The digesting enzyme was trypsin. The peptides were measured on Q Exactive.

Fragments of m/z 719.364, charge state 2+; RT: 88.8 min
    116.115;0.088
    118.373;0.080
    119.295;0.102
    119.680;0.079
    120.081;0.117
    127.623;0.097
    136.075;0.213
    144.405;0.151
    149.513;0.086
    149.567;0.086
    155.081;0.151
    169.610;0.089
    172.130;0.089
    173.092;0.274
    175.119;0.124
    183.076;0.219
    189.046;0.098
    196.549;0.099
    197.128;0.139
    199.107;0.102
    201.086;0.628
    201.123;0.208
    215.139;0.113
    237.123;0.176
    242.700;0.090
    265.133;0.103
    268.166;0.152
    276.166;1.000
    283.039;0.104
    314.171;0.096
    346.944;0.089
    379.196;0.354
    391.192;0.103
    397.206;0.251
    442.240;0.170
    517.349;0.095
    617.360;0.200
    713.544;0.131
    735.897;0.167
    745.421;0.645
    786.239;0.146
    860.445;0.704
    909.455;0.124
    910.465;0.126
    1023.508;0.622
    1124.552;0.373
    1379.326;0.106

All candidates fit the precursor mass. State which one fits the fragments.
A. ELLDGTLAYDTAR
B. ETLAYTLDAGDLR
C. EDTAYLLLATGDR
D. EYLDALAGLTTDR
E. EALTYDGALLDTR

E fits best. Matched b and y ions by option: 2 for A, 3 for B, 2 for C, 2 for D and 10 for E.

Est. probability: 99%
Fragment assignments:
  136.08 Y immonium
  173.09 a2+
  175.12 y1+
  183.08 b2-H2O+
  197.13 int. LT-H2O
  201.09 b2+
  215.14 int. LT
  276.17 y2+
  314.17 b3+
  391.19 y3+
  397.21 b4-H2O+
  617.36 y5+
  745.42 y7+
  860.45 y8+
  1023.51 y9+
  1124.55 y10+